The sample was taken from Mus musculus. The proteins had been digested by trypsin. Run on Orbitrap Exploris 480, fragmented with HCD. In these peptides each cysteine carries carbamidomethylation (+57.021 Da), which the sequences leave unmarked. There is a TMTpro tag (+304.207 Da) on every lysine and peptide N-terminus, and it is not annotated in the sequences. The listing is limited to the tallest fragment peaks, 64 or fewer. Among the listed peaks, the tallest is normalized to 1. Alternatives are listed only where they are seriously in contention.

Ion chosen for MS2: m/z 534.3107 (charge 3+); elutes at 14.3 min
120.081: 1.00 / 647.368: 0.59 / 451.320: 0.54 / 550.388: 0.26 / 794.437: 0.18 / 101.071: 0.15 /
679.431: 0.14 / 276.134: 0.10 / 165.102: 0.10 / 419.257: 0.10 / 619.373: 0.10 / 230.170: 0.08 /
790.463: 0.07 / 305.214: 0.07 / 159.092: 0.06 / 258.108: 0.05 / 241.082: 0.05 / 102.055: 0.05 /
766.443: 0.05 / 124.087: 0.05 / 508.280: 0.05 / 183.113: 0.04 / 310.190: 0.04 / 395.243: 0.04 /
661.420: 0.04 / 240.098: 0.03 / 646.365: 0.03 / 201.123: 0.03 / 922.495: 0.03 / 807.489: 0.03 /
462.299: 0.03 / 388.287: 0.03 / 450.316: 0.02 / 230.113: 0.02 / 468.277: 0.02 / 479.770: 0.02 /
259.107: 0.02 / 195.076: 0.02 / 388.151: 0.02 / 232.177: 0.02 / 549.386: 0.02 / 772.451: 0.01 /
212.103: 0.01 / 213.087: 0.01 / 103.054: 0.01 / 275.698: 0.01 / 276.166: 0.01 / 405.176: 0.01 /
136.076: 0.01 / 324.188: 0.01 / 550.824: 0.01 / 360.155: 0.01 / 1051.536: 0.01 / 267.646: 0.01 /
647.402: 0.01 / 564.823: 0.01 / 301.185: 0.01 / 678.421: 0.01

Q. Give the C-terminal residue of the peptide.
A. It is lysine (K).

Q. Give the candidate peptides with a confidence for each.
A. NDIFQEVK (99%)

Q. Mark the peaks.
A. 451.320 y1; 550.388 y2; 275.698 y2++; 679.431 y3; 807.489 y4; 419.257 b1; 647.368 b3; 794.437 b4; 922.495 b5; 1051.536 b6; 661.420 y3-H2O; 790.463 y4-NH3; 395.243 y4-H2O++; 619.373 a3; 766.443 a4; 230.113 int(QE-CO); 240.098 int(QE-H2O); 258.108 int(QE); 276.134 int(FQ); 405.176 int(FQE); 101.071 immonium Q; 102.055 immonium E; 120.081 immonium F; 305.214 intact tag

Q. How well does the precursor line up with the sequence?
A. Compared with the calculated m/z (534.3112), the error amounts to -0.9 ppm.